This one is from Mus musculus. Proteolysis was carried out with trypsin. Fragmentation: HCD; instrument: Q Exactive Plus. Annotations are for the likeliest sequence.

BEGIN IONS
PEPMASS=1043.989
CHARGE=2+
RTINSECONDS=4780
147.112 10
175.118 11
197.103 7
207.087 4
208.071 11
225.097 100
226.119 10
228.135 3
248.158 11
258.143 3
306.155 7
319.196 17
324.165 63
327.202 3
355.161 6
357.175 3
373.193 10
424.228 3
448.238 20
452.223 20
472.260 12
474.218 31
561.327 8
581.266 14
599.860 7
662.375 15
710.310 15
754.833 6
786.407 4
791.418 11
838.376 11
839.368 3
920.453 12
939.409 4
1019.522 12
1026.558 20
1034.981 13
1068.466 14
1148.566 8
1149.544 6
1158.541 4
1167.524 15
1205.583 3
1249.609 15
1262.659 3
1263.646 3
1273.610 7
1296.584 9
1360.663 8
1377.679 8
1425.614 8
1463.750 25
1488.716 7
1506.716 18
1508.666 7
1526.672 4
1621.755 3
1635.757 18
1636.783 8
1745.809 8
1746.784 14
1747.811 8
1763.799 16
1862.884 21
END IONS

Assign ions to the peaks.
[(147.112, "y(1) +K"), (248.158, "y(2) +T"), (319.196, "y(3) +A"), (448.238, "y(4) +E"), (561.327, "y(5) +I"), (662.375, "y(6) +T"), (791.418, "y(7) +E"), (920.453, "y(8) +E"), (1019.522, "y(9) +V"), (1148.566, "y(10) +E"), (1249.609, "y(11) +T"), (1377.679, "y(12) +Q"), (1506.716, "y(13) +E"), (1635.757, "y(14) +E"), (1763.799, "y(15) +Q"), (1862.884, "y(16) +V"), (225.097, "b(2) +SH"), (324.165, "b(3) +V"), (452.223, "b(4) +Q"), (581.266, "b(5) +E"), (710.310, "b(6) +E"), (838.376, "b(7) +Q"), (939.409, "b(8) +T"), (1068.466, "b(9) +E"), (1167.524, "b(10) +V"), (1296.584, "b(11) +E"), (1425.614, "b(12) +E"), (1526.672, "b(13) +T"), (1360.663, "y(12)-17"), (1488.716, "y(13)-18"), (1745.809, "y(15)-18"), (1746.784, "y(15)-17"), (207.087, "b(2)-18"), (306.155, "b(3)-18"), (1508.666, "b(13)-18"), (754.833, "b(13)-18(2+)"), (1621.755, "b(14)-18"), (197.103, "a(2)"), (424.228, "a(4)"), (1034.981, "parent-18(2+)"), (228.135, "internal VQ"), (357.175, "internal VQE")]

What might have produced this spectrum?
* SHVQEEQTEVEETIEATK [0.99]

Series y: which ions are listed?
y1, y2, y3, y4, y5, y6, y7, y8, y9, y10, y11, y12, y13, y14, y15 and y16.

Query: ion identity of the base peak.
The peak at m/z 225.097 belongs to b(2), i.e. the first 2 residues (SH), charge 1+.

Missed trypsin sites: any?
None present.

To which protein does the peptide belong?
Neurofilament light polypeptide (Nefl, P08551), residues 446 to 463.